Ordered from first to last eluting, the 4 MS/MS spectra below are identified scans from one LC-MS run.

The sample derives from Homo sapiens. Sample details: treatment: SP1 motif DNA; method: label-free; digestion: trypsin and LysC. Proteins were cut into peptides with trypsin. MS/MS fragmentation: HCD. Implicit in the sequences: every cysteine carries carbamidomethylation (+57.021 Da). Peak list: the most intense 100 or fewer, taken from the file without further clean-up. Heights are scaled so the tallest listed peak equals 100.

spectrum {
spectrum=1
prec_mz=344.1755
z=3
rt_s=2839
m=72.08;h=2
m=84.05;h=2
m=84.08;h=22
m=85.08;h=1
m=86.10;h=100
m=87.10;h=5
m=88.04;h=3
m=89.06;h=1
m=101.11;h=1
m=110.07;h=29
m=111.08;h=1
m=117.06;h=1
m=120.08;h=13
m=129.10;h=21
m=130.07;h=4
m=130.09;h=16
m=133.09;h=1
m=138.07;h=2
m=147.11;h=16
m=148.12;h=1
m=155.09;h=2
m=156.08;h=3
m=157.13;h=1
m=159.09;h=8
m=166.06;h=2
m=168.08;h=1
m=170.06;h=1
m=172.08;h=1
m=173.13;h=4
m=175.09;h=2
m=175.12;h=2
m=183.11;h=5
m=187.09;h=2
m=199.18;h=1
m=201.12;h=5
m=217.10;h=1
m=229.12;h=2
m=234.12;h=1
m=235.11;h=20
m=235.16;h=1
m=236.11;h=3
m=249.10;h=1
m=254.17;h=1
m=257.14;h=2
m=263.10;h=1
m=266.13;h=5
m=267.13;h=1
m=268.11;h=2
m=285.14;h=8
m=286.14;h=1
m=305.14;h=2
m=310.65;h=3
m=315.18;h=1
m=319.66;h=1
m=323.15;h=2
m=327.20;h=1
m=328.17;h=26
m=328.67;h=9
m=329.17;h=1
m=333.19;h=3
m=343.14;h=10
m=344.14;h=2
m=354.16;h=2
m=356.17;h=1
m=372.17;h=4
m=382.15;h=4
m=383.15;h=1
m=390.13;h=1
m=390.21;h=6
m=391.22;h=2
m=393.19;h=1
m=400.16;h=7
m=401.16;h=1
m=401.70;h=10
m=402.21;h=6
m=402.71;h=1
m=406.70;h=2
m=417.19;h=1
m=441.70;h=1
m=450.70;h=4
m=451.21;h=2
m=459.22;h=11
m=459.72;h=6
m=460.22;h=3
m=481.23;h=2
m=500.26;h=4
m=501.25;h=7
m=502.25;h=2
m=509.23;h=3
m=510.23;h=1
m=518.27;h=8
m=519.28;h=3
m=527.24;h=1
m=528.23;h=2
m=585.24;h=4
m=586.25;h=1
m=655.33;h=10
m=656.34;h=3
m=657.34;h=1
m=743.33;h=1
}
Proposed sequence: LDFHQGWK (confidence 0.99)
Chemical formula: C49H67N13O12
Stretches of unproven order: none
What each peak is:
y1	147.11
y2	333.19
y3	390.21
y4	518.27
y5	655.33
y5^2	328.17
y6^2	401.70
y7^2	459.22
b2	229.12
y1-H2O	129.10
y1-NH3	130.09
y4-H2O	500.26
y4-NH3	501.25
y5-NH3^2	319.66
y6-NH3^2	393.19
y7-NH3^2	450.70
a2	201.12
int DF-CO	235.11
int FH-CO	257.14
int DF	263.10
int HQ	266.13
int FH	285.14
int HQG	323.15
int QGW	372.17
int DFH	400.16
int HQGW	509.23
immonium Q-NH3	84.05
immonium K-NH3	84.08
immonium L/I	86.10
immonium D	88.04
immonium K	101.11
immonium H	110.07
immonium F	120.08
immonium W	159.09
immonium K-NH3 13C	85.08
immonium L/I 13C	87.10
immonium H 13C	111.08
y1 13C	148.12
int DF-CO 13C	236.11
int HQ 13C	267.13
int FH 13C	286.14
y5^2 13C	328.67
y5^2 13C2	329.17
y3 13C	391.22
int DFH 13C	401.16
y6^2 13C	402.21
y6^2 13C2	402.71
y7^2 13C	459.72
y7^2 13C2	460.22
y4-NH3 13C	502.25
int HQGW 13C	510.23
y4 13C	519.28
y5 13C	656.34
y5 13C2	657.34

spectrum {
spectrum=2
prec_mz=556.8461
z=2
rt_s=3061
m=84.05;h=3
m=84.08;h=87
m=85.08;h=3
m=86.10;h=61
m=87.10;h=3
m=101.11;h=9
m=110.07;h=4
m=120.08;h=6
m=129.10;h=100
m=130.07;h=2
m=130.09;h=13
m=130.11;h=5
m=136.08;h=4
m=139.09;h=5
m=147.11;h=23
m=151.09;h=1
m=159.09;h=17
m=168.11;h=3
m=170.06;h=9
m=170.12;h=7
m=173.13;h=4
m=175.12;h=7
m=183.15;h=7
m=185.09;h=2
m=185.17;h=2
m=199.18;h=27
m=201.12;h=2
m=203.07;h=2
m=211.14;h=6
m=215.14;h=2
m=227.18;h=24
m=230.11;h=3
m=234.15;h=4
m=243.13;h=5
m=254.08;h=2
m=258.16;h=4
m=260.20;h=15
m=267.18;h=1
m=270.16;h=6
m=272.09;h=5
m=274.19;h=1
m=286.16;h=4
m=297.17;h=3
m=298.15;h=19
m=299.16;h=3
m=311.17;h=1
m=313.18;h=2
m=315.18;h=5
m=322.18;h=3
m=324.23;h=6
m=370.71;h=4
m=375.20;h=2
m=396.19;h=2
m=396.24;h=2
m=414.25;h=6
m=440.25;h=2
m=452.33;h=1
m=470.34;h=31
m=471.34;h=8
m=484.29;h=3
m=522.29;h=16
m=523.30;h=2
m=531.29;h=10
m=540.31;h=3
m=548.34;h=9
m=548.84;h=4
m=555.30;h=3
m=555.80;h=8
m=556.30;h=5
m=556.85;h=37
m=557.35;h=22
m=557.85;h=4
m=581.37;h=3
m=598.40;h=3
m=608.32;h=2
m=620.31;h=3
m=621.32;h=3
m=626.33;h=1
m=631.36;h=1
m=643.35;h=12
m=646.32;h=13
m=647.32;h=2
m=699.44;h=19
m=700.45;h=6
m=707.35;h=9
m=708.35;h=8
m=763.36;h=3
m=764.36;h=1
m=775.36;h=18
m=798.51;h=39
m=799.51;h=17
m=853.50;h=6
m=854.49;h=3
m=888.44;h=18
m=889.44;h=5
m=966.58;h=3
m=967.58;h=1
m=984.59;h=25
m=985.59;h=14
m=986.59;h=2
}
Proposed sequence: KWVTQPLLK (confidence 0.99)
Chemical formula: C54H89N13O12
Stretches of unproven order: none
What each peak is:
y1	147.11
y2	260.20
y4	470.34
y5	598.40
y6	699.44
y7	798.51
y8	984.59
b2	315.18
b3	414.25
b5	643.35
b5^2	322.18
b6^2	370.71
b7	853.50
b8	966.58
y1-H2O	129.10
y1-NH3	130.09
y4-H2O	452.33
y5-NH3	581.37
y8-NH3^2	484.29
b2-H2O	297.17
b2-NH3	298.15
b3-H2O	396.24
b5-NH3	626.33
b5-H2O^2	313.18
a1	101.11
prec-NH3^2	548.34
prec^2	556.85
int VT-CO	173.13
int PL-CO	183.15
int LL-CO	199.18
int VT	201.12
int PL	211.14
int LL	227.18
int TQ	230.11
int WV-CO	258.16
int WV	286.16
int PLL	324.23
int TQPL	440.25
immonium Q-NH3	84.05
immonium K-NH3	84.08
immonium L/I	86.10
immonium W	159.09
immonium K-NH3 13C	85.08
immonium L/I 13C	87.10
y1-H2O 13C	130.11
b2-NH3 13C	299.16
y4 13C	471.34
prec-NH3^2 13C	548.84
prec^2 13C	557.35
prec^2 13C2	557.85
y6 13C	700.45
y7 13C	799.51
b8 13C	967.58
y8 13C	985.59
y8 13C2	986.59

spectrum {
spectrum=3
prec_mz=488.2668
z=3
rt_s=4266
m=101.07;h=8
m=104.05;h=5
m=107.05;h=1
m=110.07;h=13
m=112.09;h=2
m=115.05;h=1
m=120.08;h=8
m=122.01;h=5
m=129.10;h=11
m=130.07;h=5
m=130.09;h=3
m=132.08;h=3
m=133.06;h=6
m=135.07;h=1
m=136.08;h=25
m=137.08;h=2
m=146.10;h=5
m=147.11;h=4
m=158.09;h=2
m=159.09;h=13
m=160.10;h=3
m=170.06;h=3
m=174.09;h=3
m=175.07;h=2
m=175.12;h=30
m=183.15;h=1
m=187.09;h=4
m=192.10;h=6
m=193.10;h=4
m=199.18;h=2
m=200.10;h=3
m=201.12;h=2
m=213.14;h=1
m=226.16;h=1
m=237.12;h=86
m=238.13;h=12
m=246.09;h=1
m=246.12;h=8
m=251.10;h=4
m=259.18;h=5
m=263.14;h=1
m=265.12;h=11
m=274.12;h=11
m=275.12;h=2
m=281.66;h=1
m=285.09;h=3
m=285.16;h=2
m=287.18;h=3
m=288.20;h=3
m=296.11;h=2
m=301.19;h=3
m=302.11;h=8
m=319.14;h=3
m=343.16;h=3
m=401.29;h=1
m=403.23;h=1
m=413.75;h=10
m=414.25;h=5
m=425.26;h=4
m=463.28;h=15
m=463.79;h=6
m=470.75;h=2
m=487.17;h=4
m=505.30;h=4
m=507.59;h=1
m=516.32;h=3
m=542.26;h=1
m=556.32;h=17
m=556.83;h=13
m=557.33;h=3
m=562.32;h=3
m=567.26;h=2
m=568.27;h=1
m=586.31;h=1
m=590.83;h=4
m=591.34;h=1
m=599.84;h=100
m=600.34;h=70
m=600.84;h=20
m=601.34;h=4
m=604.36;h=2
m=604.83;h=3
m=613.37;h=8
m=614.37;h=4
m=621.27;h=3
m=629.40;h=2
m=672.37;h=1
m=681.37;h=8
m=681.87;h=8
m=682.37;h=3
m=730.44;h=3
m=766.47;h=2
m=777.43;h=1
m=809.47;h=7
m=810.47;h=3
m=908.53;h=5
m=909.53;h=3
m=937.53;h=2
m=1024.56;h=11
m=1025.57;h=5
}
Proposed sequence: TYSWVGRPLLDR (confidence 0.99)
Chemical formula: C67H103N19O18
Stretches of unproven order: G6-R7, L10-D11
What each peak is:
y1	175.12
y3	403.23
y4	516.32
y5	613.37
y7^2	413.75
y8^2	463.28
y9^2	556.32
y10^2	599.84
y11^2	681.37
b2	265.12
y1-NH3	158.09
y7-NH3	809.47
y8-NH3	908.53
y10-H2O^2	590.83
y11-H2O^2	672.37
a2	237.12
int SW-CO	246.12
int YS	251.10
int SW	274.12
immonium R-NH3	112.09
immonium Y	136.08
immonium W	159.09
immonium Y 13C	137.08
immonium W 13C	160.10
a2 13C	238.13
int SW 13C	275.12
y7^2 13C	414.25
y8^2 13C	463.79
y9^2 13C	556.83
y9^2 13C2	557.33
y10-H2O^2 13C	591.34
y10^2 13C	600.34
y10^2 13C2	600.84
y10^2 13C3	601.34
y5 13C	614.37
y11^2 13C	681.87
y11^2 13C2	682.37
y7-NH3 13C	810.47
y8-NH3 13C	909.53

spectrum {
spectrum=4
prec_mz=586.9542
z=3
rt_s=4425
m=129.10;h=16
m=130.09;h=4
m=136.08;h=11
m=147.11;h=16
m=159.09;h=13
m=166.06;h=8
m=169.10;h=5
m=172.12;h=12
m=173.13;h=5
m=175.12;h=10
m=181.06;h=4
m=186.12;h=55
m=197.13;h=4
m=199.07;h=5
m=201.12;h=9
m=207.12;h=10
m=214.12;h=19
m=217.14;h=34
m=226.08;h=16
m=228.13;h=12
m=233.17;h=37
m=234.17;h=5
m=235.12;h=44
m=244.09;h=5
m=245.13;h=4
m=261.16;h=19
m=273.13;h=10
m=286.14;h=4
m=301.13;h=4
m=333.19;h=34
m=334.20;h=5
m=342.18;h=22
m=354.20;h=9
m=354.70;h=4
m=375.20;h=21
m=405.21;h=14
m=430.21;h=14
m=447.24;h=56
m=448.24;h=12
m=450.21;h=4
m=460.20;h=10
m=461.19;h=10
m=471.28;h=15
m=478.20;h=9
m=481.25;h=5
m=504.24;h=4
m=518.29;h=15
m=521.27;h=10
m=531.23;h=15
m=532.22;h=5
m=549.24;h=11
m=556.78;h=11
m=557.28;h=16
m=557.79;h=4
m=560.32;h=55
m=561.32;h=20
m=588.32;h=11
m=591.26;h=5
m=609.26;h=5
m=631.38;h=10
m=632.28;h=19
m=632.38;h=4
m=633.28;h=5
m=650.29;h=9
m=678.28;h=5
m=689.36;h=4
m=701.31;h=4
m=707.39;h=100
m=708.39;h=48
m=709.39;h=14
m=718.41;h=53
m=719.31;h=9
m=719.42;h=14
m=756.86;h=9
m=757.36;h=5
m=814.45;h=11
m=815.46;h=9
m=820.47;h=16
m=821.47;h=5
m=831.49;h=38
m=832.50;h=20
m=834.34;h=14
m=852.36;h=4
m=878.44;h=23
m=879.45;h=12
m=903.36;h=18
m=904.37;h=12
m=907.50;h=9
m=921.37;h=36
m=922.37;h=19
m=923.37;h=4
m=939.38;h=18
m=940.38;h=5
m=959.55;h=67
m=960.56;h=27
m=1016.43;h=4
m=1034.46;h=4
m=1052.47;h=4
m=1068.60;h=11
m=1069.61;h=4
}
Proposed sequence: ENPHATSN[+0.9840]SIFINWK (confidence 0.99)
Chemical formula: C79H115N21O25
Stretches of unproven order: E1-N2, P3-H4, S7-N8
What each peak is:
y1	147.11
y2	333.19
y3	447.24
y4	560.32
y5	707.39
y5^2	354.20
y6	820.47
y7	907.50
b2	244.09
b4	478.20
b5	549.24
b6	650.29
b8	852.36
b9	939.38
b10	1052.47
y1-H2O	129.10
y1-NH3	130.09
y3-NH3	430.21
b2-H2O	226.08
b4-H2O	460.20
b5-H2O	531.23
b6-H2O	632.28
b7-H2O	719.31
b8-H2O	834.34
b9-H2O	921.37
b9-H2O^2	461.19
b10-H2O	1034.46
a4	450.21
int FIN	375.20
int PHATSN[+0.9840]	609.26
immonium W	159.09
y2 13C	334.20
y5^2 13C	354.70
y3 13C	448.24
y4 13C	561.32
b6-H2O 13C	633.28
y5 13C	708.39
y5 13C2	709.39
y6 13C	821.47
b9-H2O 13C	922.37
b9-H2O 13C2	923.37
b9 13C	940.38